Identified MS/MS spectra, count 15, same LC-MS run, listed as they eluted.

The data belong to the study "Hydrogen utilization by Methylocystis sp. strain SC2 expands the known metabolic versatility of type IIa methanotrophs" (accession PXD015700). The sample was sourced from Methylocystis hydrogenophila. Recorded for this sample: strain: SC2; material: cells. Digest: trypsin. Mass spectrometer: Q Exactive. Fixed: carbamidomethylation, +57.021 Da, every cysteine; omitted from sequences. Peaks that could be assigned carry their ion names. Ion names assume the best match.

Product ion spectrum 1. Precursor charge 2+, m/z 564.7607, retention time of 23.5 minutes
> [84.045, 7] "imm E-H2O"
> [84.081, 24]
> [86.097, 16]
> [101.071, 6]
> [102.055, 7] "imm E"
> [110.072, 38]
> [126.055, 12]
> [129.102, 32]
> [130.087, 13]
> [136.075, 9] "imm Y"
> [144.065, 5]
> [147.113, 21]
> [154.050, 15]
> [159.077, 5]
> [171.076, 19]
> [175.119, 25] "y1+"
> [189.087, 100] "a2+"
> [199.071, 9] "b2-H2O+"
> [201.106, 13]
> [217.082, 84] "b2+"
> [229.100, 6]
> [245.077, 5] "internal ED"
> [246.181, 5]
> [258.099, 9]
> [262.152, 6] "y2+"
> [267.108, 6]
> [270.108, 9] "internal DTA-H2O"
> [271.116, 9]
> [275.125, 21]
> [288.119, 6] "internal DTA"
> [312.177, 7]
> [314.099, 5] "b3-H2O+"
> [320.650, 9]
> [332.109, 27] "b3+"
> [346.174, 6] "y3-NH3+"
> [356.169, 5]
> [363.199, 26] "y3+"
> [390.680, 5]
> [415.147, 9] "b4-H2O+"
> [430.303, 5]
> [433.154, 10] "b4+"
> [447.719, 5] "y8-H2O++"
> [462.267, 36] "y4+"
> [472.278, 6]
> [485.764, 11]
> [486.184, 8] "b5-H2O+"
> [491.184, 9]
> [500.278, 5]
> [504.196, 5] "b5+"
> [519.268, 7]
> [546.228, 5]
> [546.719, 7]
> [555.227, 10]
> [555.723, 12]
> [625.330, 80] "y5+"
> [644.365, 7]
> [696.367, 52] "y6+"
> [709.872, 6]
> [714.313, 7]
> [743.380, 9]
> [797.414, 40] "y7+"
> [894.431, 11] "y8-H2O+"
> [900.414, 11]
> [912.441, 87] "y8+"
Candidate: SEDTAYVTSR
Confidence in the match: 99%
Next best: none
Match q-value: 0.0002

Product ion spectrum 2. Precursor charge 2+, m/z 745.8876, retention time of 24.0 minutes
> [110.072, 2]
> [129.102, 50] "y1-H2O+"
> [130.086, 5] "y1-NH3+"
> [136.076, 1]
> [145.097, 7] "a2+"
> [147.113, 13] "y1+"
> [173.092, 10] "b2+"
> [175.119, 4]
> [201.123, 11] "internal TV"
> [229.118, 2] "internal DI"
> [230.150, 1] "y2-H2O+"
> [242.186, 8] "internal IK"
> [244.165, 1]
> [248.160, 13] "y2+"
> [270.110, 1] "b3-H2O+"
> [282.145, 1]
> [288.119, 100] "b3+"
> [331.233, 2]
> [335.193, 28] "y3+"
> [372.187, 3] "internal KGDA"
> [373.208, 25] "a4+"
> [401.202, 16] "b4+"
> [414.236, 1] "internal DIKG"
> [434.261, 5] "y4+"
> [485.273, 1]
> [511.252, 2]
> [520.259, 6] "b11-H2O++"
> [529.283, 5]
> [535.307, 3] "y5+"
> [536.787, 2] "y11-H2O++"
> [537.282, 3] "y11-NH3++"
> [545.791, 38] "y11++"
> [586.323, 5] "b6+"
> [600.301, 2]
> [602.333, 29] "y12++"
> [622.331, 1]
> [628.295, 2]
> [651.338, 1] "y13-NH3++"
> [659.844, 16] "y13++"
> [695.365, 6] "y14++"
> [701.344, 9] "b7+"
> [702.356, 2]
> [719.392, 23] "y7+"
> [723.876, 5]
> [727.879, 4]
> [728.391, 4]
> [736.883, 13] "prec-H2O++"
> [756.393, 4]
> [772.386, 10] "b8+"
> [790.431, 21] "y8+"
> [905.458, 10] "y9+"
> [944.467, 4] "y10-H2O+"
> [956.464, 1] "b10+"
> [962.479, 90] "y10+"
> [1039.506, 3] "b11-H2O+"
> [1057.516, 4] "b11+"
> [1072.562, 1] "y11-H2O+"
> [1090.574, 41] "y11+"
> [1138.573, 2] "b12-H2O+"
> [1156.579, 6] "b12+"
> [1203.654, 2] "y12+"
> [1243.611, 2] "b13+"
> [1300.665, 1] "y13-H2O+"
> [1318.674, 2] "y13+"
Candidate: TADIKGDAPSTVSTK
Confidence in the match: 99%
Next best: none
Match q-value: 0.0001

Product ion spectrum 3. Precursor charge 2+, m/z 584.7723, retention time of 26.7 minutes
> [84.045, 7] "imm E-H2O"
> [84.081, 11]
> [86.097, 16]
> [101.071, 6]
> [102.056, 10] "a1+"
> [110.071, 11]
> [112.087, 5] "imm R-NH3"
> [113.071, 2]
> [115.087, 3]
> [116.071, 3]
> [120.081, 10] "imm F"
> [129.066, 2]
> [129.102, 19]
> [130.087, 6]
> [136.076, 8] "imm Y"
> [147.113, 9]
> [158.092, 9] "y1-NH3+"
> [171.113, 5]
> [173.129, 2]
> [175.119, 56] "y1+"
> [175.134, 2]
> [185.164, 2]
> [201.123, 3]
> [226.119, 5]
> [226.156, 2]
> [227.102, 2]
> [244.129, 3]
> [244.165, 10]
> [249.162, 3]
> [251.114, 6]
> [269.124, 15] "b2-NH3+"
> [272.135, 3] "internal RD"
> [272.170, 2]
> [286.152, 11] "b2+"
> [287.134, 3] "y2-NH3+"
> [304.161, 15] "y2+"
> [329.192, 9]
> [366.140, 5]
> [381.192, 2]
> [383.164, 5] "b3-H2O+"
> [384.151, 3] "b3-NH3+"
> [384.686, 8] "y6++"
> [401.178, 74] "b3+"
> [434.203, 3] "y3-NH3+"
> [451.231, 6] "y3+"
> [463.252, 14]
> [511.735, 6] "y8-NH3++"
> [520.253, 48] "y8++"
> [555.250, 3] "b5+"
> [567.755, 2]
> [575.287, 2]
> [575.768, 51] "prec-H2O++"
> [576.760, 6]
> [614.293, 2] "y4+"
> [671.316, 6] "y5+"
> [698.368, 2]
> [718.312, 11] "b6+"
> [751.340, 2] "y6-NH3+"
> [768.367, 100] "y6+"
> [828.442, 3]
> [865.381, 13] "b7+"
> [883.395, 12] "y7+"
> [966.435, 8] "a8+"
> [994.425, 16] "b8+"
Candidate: ERDPGYFER
Confidence in the match: 99%
Next best: none
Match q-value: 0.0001

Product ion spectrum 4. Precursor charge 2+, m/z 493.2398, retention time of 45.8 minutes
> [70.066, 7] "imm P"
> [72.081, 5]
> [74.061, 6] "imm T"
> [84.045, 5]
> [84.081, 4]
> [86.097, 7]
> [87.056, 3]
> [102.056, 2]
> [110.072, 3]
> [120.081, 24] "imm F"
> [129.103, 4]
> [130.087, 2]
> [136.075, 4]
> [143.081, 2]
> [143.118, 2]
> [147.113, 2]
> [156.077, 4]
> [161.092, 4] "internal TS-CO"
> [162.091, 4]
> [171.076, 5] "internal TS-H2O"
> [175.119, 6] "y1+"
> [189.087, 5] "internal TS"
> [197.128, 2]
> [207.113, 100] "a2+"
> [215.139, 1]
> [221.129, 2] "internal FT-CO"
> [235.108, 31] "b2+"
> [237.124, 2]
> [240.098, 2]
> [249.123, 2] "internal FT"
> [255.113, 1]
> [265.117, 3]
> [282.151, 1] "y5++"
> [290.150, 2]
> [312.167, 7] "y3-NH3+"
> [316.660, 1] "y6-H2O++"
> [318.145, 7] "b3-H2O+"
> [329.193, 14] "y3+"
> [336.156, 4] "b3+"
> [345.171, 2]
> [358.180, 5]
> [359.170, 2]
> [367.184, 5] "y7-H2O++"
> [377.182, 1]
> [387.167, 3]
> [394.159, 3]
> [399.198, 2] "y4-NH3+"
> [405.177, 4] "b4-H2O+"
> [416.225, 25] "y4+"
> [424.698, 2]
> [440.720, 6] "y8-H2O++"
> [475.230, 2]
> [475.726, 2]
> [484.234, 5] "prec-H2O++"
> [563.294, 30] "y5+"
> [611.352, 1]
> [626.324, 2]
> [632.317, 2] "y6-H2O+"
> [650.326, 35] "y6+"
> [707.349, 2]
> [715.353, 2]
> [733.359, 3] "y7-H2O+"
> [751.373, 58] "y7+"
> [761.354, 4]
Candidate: SFTSFSPGR
Confidence in the match: 99%
Next best: none
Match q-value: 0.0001

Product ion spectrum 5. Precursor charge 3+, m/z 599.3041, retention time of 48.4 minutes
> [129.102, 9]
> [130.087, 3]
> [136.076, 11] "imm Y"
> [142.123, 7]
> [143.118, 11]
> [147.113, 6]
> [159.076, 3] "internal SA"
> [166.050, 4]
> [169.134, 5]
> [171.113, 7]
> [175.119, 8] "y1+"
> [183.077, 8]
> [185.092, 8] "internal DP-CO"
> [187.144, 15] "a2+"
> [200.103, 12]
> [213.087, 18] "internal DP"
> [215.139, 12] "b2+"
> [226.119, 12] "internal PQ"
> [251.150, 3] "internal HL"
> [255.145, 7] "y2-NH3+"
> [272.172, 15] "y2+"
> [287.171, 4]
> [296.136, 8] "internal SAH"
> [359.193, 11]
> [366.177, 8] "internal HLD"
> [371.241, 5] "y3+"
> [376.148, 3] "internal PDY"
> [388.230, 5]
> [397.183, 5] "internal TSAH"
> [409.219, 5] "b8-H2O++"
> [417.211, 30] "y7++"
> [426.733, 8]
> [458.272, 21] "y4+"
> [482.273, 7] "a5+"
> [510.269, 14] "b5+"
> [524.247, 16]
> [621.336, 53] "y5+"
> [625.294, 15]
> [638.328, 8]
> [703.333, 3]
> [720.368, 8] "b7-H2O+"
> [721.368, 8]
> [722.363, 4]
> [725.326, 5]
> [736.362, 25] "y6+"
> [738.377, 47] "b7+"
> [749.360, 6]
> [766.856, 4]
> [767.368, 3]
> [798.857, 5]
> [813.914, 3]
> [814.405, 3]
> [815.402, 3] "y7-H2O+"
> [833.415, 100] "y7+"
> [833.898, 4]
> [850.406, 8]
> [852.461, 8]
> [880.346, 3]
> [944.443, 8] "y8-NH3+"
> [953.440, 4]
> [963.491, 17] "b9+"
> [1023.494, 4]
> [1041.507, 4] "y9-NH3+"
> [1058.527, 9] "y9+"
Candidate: ITSAHLDPQPDYSVPR
Confidence in the match: 98%
Next best: none
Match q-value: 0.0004

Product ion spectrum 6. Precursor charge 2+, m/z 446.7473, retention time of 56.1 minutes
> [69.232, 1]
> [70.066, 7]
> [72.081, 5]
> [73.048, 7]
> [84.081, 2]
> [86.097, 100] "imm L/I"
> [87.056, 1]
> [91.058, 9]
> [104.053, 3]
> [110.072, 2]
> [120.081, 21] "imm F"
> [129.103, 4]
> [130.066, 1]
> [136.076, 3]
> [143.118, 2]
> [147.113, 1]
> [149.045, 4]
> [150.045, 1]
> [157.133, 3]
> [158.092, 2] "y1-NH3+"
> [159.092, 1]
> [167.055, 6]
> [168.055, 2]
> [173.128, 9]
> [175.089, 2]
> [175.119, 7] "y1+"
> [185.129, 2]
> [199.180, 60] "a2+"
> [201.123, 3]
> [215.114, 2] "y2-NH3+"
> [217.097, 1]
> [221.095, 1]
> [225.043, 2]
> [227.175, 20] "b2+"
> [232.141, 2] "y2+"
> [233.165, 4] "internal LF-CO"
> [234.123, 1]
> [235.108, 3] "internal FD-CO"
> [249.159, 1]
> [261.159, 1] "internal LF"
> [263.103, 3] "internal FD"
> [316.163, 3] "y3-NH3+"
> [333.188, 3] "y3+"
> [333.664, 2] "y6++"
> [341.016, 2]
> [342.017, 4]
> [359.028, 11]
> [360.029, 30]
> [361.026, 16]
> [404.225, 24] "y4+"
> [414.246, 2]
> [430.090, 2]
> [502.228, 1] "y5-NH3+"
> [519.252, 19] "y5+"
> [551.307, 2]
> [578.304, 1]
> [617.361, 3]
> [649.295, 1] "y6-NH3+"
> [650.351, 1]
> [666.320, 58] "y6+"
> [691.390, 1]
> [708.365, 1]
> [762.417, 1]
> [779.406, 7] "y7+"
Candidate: LLFDATGR
Confidence in the match: 99%
Next best: none
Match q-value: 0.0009

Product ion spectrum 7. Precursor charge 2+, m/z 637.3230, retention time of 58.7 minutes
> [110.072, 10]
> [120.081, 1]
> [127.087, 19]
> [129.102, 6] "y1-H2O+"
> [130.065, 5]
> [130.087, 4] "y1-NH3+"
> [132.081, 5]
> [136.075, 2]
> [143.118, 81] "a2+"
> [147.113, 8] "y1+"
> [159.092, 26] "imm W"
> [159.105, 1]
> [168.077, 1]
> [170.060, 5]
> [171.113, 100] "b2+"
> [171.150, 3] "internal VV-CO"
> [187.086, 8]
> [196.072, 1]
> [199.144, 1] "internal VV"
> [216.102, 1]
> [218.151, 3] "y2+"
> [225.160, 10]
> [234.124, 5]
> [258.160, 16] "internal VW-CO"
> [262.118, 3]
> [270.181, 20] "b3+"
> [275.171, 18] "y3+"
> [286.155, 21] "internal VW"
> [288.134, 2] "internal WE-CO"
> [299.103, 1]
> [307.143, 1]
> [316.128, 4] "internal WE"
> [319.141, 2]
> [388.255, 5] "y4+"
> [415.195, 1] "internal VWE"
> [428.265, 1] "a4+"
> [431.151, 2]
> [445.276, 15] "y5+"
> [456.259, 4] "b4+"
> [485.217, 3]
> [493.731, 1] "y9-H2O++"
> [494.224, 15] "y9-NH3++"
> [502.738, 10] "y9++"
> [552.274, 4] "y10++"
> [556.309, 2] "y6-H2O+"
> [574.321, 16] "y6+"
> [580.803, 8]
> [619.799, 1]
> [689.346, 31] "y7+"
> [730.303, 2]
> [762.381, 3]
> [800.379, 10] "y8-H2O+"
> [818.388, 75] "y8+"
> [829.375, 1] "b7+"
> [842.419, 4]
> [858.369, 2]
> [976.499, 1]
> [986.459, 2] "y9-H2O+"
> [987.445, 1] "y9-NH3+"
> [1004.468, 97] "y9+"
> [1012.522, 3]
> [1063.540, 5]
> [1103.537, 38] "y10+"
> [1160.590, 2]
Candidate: AVVWEDEGLGAK
Confidence in the match: 99%
Next best: none
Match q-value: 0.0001

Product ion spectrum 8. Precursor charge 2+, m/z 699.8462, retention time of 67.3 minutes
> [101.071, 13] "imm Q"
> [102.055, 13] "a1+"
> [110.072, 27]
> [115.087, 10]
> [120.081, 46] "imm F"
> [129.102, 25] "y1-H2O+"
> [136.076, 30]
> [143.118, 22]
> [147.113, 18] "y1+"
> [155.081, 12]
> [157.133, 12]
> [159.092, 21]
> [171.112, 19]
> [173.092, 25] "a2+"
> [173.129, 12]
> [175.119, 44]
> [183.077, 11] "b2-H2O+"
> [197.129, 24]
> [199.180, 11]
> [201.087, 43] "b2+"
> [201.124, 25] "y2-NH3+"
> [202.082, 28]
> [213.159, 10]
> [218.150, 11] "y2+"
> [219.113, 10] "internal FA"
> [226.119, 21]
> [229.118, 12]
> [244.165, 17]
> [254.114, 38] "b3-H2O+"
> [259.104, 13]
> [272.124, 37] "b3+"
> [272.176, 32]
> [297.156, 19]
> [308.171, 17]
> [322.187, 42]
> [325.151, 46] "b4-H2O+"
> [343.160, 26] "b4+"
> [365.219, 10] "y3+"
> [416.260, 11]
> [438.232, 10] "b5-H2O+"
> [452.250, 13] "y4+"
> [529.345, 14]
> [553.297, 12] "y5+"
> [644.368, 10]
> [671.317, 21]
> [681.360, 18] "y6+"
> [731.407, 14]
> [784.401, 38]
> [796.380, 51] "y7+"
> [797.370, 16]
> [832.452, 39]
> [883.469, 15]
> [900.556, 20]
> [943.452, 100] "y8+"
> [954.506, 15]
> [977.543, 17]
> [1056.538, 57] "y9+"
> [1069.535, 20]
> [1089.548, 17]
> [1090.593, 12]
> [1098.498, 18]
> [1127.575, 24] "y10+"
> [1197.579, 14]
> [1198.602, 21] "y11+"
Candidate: EAAALFDQTSFAK
Confidence in the match: 99%
Next best: none
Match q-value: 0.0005

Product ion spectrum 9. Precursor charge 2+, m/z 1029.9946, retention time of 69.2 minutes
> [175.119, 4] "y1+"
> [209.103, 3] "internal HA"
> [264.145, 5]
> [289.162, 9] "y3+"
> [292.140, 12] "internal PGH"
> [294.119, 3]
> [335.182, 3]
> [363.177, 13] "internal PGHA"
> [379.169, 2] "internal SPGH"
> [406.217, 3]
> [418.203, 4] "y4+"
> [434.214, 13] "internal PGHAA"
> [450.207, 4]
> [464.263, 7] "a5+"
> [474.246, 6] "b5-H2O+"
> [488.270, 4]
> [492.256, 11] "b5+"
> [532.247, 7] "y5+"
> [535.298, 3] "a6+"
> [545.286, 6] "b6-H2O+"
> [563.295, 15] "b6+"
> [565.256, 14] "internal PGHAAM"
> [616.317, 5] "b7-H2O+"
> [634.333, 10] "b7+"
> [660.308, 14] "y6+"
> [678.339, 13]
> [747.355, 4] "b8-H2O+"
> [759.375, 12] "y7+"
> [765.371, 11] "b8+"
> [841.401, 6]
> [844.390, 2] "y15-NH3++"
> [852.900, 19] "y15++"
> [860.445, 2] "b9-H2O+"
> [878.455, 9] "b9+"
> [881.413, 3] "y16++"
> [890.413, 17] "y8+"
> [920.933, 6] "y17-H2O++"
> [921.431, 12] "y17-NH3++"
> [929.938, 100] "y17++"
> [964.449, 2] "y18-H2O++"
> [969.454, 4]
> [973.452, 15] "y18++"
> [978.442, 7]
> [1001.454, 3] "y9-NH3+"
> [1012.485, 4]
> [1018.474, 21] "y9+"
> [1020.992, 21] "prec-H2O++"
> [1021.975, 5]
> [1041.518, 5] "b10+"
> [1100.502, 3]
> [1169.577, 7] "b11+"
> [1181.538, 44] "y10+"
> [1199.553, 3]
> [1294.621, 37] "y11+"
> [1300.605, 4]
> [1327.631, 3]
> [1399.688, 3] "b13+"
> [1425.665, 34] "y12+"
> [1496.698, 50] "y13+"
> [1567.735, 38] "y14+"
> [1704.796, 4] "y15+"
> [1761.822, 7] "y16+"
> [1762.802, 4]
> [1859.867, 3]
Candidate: LSPGHAAMLYQMVQNEGGR
Confidence in the match: 99%
Next best: none
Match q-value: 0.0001

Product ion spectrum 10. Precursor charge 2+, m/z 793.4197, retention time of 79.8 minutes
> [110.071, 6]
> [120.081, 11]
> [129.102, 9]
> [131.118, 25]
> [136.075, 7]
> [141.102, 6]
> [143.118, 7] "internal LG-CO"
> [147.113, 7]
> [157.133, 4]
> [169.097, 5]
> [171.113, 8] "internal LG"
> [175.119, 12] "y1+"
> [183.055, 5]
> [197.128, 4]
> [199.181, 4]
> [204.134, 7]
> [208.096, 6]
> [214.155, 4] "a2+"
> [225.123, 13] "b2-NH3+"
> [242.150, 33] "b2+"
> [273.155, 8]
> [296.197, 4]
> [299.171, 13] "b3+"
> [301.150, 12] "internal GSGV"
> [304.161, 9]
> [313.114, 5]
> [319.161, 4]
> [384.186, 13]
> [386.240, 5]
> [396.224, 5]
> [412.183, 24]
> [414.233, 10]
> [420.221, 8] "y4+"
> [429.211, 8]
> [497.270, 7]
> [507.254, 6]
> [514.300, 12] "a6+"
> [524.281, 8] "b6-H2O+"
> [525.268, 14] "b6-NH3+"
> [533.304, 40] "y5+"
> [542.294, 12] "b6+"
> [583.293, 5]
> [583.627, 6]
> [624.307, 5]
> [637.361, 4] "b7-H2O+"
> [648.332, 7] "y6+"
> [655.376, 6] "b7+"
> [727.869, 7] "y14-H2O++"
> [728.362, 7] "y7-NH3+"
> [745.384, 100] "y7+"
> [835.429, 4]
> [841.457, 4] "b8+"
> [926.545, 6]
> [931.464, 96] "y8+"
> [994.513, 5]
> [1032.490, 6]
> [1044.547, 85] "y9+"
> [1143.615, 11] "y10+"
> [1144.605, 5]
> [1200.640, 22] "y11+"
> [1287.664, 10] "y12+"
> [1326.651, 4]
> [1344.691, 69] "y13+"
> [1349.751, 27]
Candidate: LQGSGVIWPDLGSTR
Confidence in the match: 99%
Next best: none
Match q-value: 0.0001

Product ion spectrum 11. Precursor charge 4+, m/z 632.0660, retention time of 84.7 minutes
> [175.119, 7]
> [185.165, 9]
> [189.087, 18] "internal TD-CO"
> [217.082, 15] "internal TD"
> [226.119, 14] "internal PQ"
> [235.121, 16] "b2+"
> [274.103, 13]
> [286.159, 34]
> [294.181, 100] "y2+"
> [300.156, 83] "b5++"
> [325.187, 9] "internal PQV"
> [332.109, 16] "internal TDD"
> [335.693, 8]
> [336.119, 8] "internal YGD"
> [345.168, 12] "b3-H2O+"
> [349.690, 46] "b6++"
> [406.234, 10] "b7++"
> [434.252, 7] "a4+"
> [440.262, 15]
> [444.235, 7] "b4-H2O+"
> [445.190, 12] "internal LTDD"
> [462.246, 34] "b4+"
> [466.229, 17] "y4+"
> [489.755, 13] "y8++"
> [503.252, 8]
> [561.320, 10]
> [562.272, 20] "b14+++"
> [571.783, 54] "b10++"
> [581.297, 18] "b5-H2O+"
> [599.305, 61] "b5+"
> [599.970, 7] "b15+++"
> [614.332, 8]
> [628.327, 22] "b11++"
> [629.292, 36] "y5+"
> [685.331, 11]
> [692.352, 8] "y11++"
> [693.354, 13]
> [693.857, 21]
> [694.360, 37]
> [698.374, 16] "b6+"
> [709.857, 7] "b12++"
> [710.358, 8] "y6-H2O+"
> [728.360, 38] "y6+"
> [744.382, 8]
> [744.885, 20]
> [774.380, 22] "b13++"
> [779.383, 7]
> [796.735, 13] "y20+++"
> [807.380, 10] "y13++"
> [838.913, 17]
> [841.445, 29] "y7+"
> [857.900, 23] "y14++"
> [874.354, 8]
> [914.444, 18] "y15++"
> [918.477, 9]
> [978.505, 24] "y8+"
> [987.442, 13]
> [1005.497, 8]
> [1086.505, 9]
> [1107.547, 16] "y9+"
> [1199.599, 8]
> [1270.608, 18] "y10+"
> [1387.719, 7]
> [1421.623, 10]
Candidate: HPQVHVLTDDIYEHLVYGDFK
Confidence in the match: 99%
Next best: none
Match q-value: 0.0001

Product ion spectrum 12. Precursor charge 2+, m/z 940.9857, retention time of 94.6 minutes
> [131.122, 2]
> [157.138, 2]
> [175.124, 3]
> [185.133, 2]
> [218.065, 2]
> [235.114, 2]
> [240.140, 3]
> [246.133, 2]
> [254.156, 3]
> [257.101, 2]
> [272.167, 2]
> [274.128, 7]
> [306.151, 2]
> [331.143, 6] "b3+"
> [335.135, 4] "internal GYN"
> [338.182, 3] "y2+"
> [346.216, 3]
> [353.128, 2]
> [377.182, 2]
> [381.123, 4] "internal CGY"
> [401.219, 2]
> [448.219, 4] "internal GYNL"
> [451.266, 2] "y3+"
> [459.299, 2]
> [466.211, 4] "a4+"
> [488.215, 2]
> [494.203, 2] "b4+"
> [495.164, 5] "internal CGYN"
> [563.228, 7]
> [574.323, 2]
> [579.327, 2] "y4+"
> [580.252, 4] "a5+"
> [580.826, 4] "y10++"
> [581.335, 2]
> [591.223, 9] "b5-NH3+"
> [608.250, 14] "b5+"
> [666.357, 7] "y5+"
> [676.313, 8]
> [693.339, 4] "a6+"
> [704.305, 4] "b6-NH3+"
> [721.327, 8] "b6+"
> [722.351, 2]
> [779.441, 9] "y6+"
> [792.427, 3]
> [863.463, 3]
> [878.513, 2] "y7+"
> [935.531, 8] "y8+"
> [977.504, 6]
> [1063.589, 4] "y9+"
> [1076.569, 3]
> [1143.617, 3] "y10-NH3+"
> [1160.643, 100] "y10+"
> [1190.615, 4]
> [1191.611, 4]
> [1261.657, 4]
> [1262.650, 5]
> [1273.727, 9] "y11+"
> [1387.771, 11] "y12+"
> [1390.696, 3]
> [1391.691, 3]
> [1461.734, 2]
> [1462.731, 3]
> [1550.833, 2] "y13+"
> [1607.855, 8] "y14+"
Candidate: ICGYNLPQGVISQLYR
Confidence in the match: 99%
Next best: none
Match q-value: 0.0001
Probably mixed in: ALSFAEANVNAAFDLAQK, charge 2, m/z 940.48; its peaks: 574.323: y5+ | 792.427: y7+ | 863.463: y8+ | 977.504: y9+ | 1076.569: y10+ | 1190.615: y11+ | 1261.657: y12+ | 1390.696: y13+ | 1461.734: y14+

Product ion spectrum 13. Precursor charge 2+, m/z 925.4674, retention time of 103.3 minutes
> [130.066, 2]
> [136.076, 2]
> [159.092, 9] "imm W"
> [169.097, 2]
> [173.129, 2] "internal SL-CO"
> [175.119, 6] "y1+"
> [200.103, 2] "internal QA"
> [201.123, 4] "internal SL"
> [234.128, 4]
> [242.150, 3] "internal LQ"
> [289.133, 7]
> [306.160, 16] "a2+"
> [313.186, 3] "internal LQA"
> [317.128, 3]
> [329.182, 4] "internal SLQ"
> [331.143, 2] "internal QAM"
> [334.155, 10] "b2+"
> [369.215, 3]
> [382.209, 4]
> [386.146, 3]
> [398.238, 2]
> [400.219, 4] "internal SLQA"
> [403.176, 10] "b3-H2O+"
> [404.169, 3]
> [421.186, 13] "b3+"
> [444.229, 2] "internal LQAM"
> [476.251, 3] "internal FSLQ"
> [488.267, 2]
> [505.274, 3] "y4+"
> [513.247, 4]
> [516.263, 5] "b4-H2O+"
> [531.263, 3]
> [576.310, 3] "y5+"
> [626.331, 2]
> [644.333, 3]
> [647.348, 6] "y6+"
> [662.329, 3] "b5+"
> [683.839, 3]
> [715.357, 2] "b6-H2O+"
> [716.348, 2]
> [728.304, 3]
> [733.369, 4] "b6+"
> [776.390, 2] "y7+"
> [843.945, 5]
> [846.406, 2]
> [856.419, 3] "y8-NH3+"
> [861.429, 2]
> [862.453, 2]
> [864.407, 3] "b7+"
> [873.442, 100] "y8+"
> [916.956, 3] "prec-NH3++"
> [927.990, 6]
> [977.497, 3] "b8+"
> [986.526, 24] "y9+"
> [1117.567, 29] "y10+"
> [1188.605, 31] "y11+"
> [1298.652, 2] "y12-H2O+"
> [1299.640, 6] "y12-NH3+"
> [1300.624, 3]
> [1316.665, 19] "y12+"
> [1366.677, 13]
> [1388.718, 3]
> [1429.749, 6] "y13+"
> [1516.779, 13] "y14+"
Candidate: WFSLQAMIPEAATTQR
Confidence in the match: 99%
Next best: none
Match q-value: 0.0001

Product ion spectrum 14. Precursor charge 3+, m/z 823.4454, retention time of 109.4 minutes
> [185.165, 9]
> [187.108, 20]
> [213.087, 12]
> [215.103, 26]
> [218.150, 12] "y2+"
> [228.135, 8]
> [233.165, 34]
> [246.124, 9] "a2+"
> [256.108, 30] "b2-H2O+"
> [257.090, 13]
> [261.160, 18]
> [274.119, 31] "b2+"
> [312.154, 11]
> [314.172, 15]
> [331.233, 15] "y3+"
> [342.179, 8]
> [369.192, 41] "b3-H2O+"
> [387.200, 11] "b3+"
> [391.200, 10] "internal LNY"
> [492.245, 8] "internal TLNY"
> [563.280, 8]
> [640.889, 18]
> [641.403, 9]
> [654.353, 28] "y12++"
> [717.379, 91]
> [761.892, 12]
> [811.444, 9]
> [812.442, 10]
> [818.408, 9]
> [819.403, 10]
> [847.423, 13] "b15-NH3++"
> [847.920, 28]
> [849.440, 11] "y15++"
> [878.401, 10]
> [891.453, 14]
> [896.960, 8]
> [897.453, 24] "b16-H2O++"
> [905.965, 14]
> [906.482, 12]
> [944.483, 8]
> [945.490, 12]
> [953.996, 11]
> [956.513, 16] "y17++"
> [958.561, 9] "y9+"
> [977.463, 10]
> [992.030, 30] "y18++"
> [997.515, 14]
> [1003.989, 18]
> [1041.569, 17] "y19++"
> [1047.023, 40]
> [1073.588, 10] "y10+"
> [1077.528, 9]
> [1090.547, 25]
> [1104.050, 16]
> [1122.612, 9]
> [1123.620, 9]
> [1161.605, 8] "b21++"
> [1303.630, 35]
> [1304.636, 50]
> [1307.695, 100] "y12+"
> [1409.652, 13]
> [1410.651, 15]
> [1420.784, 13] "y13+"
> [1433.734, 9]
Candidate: WSIVATLNYLPHDAETNIVLAK
Confidence in the match: 99%
Next best: none
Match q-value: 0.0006

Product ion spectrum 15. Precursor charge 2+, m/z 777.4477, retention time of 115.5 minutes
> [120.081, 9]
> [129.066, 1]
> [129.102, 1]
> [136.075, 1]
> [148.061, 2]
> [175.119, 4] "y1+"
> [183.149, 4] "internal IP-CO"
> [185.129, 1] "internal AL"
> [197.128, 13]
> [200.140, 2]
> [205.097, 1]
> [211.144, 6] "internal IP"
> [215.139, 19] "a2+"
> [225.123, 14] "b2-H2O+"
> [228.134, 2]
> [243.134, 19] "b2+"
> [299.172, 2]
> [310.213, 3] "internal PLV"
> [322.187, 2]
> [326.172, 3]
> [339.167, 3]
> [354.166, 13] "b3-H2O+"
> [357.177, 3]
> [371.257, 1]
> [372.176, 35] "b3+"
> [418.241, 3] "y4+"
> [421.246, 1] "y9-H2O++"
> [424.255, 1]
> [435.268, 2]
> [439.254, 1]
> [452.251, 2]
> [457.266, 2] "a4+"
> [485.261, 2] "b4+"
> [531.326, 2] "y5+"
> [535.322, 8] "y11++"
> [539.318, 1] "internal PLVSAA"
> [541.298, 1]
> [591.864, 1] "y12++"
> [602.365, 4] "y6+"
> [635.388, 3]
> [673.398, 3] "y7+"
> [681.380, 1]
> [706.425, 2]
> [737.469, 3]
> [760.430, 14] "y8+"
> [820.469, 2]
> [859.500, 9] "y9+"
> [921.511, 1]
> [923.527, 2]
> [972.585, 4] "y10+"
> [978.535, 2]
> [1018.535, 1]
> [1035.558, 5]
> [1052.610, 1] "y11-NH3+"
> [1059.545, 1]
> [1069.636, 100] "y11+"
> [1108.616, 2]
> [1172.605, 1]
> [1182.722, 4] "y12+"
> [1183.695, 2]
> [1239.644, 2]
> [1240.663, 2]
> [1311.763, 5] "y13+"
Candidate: EIEIPLVSAALAATR
Confidence in the match: 99%
Next best: none
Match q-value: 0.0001